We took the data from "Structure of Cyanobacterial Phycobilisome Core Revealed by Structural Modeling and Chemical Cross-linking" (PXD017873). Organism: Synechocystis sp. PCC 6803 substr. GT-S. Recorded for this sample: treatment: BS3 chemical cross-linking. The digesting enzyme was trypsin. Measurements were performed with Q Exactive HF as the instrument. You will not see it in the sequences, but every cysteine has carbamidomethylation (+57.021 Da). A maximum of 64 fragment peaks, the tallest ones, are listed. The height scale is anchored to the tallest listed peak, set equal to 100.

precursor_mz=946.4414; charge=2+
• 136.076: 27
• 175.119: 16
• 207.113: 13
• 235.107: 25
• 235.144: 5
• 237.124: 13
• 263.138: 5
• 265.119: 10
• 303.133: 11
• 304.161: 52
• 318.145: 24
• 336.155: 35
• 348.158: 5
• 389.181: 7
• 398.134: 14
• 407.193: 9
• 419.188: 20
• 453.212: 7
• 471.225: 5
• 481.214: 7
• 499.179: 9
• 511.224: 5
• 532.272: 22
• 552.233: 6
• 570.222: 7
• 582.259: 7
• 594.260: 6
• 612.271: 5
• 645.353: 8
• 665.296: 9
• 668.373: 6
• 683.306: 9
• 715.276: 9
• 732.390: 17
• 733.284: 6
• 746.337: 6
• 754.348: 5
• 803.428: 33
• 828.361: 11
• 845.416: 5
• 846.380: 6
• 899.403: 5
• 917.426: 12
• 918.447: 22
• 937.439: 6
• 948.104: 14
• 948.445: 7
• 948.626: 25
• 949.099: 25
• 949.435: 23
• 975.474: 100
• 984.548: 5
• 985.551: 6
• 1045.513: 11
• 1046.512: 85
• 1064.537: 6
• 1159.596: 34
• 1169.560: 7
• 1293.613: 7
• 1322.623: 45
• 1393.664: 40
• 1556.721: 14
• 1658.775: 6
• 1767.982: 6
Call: YATYAM(+31.99)LAGDASILDER (90%)
Modified residues: dioxidation on M6
Chemical formula: C81H126N20O30S
Precursor mass error: +0.7 ppm
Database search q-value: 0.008
Organism: Synechocystis sp.
Peaks accounted for: 175.119 is y1; 304.161 is y2; 419.188 is y3; 532.272 is y4; 645.353 is y5; 732.390 is y6; 803.428 is y7; 918.447 is y8; 975.474 is y9; 1046.512 is y10; 1159.596 is y11; 1322.623 is y12; 1393.664 is y13; 1556.721 is y14; 235.107 is b2; 336.155 is b3; 733.284 is b6; 318.145 is b3-H2O; 715.276 is b6-H2O; 828.361 is b7-H2O; 899.403 is b8-H2O; 207.113 is a2; 937.439 is precursor-H2O++; 237.124 is int(TY-CO); 265.119 is int(TY); 348.158 is int(AM(+31.99)L); 407.193 is int(ATYA); 511.224 is int(YAM(+31.99)L); 136.076 is Y immonium